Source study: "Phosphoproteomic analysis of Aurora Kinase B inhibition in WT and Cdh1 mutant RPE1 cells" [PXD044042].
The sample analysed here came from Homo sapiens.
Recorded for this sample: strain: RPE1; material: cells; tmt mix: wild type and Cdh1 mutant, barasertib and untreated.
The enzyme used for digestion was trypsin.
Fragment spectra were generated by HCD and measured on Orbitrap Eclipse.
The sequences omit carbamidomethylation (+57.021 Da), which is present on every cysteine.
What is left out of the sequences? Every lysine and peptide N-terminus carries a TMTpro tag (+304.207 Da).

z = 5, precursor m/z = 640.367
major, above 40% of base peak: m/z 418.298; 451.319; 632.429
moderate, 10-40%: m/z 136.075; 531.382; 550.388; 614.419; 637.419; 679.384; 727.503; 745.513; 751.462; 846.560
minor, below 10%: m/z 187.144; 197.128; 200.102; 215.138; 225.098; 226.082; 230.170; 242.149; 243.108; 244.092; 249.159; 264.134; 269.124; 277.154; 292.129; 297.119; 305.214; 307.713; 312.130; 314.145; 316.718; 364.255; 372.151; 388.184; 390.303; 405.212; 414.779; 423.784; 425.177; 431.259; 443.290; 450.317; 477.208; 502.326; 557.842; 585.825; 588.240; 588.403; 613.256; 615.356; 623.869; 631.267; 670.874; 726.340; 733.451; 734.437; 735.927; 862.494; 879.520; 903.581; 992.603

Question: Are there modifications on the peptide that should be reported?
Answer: No modifications to list.

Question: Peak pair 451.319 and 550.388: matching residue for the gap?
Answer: The peaks are 99.069 apart, matching valine (V) with residue mass 99.068.

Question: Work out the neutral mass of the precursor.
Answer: 3196.799 Da, found by subtracting 1.00728 from the m/z and multiplying the difference by 5.

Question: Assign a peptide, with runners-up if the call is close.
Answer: IITITGTQDQIQNAQYLLQNSVK
Match confidence: high
Other candidates: n/a

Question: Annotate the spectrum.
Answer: 451.32 y1 | 550.39 y2 | 637.42 y3 | 751.46 y4 | 879.52 y5 | 992.60 y6 | 418.30 b1 | 531.38 b2 | 632.43 b3 | 745.51 b4 | 846.56 b5 | 903.58 b6 | 733.45 y4-H2O | 862.49 y5-NH3 | 431.26 y5-H2O++ | 614.42 b3-H2O | 727.50 b4-H2O | 390.30 a1 | 187.14 IT-CO internal | 197.13 IT-H2O internal | 200.10 AQ internal | 215.14 IT internal | 242.15 QI internal | 243.11 QN internal | 244.09 QD internal | 249.16 YL-CO internal | 264.13 QY-CO internal | 277.15 YL internal | 292.13 QY internal | 314.15 QNA internal | 372.15 QDQ internal | 388.18 TGTQ internal | 405.21 QYL internal | 477.21 NAQY internal | 136.08 imm(Y) | 305.21 intact tag

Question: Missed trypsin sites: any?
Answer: The peptide contains none.

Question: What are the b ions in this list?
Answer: b1, b2, b3, b4, b5 and b6.

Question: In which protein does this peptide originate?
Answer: Heterogeneous nuclear ribonucleoprotein K (HNRNPK, P61978), residues 434 to 456.

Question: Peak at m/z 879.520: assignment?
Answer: m/z 879.520 is y5: the last 5 residues (QNSVK), charge 1+.